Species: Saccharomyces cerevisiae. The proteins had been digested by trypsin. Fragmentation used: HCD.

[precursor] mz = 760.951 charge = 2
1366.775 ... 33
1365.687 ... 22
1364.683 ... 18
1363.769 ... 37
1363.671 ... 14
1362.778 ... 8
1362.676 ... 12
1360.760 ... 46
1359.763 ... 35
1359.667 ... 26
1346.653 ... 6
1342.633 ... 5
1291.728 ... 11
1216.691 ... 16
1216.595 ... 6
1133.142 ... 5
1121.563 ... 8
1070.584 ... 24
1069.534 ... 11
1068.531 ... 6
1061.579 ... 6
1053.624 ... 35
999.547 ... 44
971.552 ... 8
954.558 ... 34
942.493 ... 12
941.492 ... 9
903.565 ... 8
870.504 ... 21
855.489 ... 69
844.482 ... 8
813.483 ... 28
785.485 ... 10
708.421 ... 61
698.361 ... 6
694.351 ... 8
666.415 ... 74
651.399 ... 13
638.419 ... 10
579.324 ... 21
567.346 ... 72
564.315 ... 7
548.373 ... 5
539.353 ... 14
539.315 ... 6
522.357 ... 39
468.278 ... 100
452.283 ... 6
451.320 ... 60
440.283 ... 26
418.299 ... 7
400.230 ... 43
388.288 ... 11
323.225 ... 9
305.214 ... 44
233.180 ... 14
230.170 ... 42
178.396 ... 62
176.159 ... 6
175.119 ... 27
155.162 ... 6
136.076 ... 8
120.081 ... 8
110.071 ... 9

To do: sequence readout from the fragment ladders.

Precursor m/z = 760.951, charge = 2+, neutral mass = 1519.887 Da.

The y ladder begins at 19.018 (water plus a proton) and is read from the C-terminus:
y1 451.320: +432.302 = K(+304.21)
y2 522.357: +71.037 = A
y3 651.399: +129.042 = E
y4 708.421: +57.022 = G
y5 855.489: +147.068 = F
y6 954.558: +99.069 = V
y7 1053.624: +99.066 = V
MH+ - last y ion: 467.27 = Y with the terminal +304.21

b series, reading in from the N-terminus, initial value a proton (1.007):
b1 468.278: +467.271 = Y with the terminal +304.21
b2 567.346: +99.068 = V
b3 666.415: +99.069 = V
b4 813.483: +147.068 = F
b5 870.504: +57.021 = G
b6 999.547: +129.043 = E
b7 1070.584: +71.037 = A
What is left from the last b ion to MH+ less water: 432.30 = K(+304.21)

This spectrum was matched to (+304.21)-YVVFGEAK(+304.21), which has a computed mass of 1519.890 Da.

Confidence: 99%
Assignments: immonium F at 120.081, immonium Y at 136.076, tag ion at 305.214, a1 at 440.283, y1 at 451.320, b1 at 468.278, y2 at 522.357, a2 at 539.353, b2 at 567.346, a3 at 638.419, y3 at 651.399, b3 at 666.415, y4 at 708.421, a4 at 785.485, b4 at 813.483, y5 at 855.489, b5 at 870.504, y6 at 954.558, a6 at 971.552, b6 at 999.547, y7 at 1053.624, b7 at 1070.584